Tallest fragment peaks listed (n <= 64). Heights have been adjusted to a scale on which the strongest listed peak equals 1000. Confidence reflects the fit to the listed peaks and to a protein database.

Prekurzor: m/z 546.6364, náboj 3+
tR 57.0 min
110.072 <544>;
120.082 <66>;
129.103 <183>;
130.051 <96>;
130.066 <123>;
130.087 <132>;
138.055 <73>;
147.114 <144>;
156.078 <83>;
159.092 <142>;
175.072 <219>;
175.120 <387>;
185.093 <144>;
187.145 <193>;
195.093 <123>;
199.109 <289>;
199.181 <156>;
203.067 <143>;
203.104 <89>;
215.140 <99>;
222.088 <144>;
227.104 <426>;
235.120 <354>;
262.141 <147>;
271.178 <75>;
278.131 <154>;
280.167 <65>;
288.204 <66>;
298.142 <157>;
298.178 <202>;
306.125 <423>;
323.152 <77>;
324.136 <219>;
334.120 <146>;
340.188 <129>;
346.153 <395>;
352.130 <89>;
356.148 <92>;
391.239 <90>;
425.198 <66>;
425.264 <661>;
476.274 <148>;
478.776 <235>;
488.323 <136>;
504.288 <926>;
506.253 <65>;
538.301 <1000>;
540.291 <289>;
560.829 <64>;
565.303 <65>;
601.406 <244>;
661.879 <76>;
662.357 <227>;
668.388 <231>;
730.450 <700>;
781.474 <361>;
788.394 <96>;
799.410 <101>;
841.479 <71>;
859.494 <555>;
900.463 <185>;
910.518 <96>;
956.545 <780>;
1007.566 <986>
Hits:
#1 DSLTTIPELKDHLR (0.99)
Modifications: none | Theoretical neutral mass: 1636.8784 Da | Share of listed intensity explained: 36% | Bond coverage: 11 of 13 | Measured neutral mass: 1636.887 Da | Residues whose order the peaks leave open: D1-S2
Peak labels: Imm-H (110.07) | a2 (175.07) | y1 (175.12) | b2 (203.07) | y2-NH3 (271.18) | y2 (288.20) | b3-H2O (298.14) | int(IPE) (340.19) | y6^2 (391.24) | y3 (425.26) | y8^2 (504.29) | y4 (540.29) | y9^2 (560.83) | y11^2 (661.88) | y5 (668.39) | y6 (781.47) | y7 (910.52) | y8 (1007.57)

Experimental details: Sample from Homo sapiens. Fragmentation used: HCD.